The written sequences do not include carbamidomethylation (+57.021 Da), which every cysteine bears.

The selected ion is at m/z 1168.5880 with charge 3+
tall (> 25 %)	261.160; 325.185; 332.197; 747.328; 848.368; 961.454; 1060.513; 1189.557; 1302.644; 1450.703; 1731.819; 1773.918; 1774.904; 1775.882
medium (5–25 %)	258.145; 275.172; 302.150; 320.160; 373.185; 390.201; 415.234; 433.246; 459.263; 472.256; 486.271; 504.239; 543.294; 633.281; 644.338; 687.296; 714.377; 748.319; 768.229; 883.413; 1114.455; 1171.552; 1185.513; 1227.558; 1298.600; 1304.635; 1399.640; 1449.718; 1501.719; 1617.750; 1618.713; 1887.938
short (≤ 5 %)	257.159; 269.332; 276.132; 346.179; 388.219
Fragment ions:
ion	m/z
y2-H2O	257.159
y2-NH3	258.145
b2	261.160
y2	275.172
int(QF)	276.132
int(FAT-H2O)	302.150
int(FAT)	320.160
int(PVQ)	325.185
b3	332.197
y3	390.201
b4-H2O	415.234
b4	433.246
int(PVQF)	472.256
b5-H2O	486.271
y4	504.239
b6-H2O	543.294
y5	633.281
b7-H2O	644.338
int(PVQFLE)	714.377
y6	747.328
y7	848.368
y8	961.454
y9	1060.513
y10-H2O	1171.552
y10	1189.557
y11	1302.644
y12	1449.718
b15	1617.750
y15	1773.918
Match: LFATAGTADFLQEHDIPVQFLEVLTNENDQK 0.99
Chemical formula: C157H239N39O52; Monoisotopic mass: 3502.7256 Da; Cleavages seen: 16 of 30; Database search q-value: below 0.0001; Source protein: Pyrimidine-specific carbamoyl phosphate synthase-aspartate carbamoyl transferase (SMACR_00930, A0A8S8ZWV7); Residues: 1393-1423; Organism: Sordaria macrospora; Measured neutral mass: 3502.742 Da

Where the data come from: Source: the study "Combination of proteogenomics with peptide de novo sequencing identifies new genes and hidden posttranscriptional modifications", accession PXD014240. Sample origin: Sordaria macrospora. The sample: strain: R19027 (wild type); genotype: wild type; genome: PRJNA391581; material: mycelium; time: 7 days; medium: BMM liquid medium; method: trypsin digestion, pH 8. Protease used: trypsin.